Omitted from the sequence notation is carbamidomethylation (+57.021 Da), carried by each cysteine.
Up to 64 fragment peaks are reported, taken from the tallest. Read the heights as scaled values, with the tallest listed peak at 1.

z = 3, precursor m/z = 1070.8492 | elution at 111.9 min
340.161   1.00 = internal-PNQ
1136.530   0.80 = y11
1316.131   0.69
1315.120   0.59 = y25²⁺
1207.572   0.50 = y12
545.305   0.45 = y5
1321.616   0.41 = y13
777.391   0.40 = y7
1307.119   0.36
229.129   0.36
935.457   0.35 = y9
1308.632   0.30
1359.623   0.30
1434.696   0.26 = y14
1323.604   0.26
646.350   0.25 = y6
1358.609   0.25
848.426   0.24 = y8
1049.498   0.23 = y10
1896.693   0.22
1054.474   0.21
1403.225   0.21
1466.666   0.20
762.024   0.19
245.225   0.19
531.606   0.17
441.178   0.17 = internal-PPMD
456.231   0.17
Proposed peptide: EIPNQPPMDAHTANFLLNASNSAMTPATTR (90%)
Elemental formula: C136H216N40O46S2
Bond coverage: 11 of 29
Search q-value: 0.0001
Protein match: ATP-citrate synthase (ACLY, A0A671Y249)
Position in protein: 424-453

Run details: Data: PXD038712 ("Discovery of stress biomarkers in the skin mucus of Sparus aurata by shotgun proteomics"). This sample is of Sparus aurata origin. The sample: material: skin mucus; treatment: hypoxia. Proteins were cut into peptides with trypsin. Instrument = Q Exactive.